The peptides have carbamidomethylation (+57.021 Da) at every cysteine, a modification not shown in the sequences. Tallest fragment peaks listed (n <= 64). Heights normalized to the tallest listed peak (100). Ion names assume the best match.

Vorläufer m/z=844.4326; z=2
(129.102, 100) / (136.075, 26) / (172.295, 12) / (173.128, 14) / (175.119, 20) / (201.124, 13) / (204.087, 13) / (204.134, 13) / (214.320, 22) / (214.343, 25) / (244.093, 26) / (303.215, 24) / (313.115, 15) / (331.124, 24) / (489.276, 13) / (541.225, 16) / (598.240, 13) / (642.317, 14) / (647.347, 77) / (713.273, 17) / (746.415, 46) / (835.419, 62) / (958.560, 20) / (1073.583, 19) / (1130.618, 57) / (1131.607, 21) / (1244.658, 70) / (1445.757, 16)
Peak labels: y1-H2O (129.102) | internal SI-CO (173.128) | internal SI (201.124) | b2 (244.093) | y2 (303.215) | b3-H2O (313.115) | b3 (331.124) | y4 (489.276) | b5-NH3 (541.225) | b6-NH3 (598.240) | y6 (647.347) | b7-NH3 (713.273) | y7 (746.415) | precursor-H2O++ (835.419) | y9 (958.560) | y10 (1073.583) | y11 (1130.618) | y12 (1244.658)
Candidate sequences:
#1 QDSINGDIVVSAADRK	secure
Mods: none; Elemental formula: C69H118N22O27; Precursor mass error: -1.8 ppm; Bond coverage: 10 of 15; Taxon: Dreissena polymorpha; Observed mass: 1686.851 Da; Order not shown by the fragments: Q1-D2, I8-V9, S11-A12, A13-D14, R15-K16

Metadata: The sample material stems from Dreissena polymorpha. Proteins were subjected to digestion with trypsin. Mass spectrometer: Q Exactive.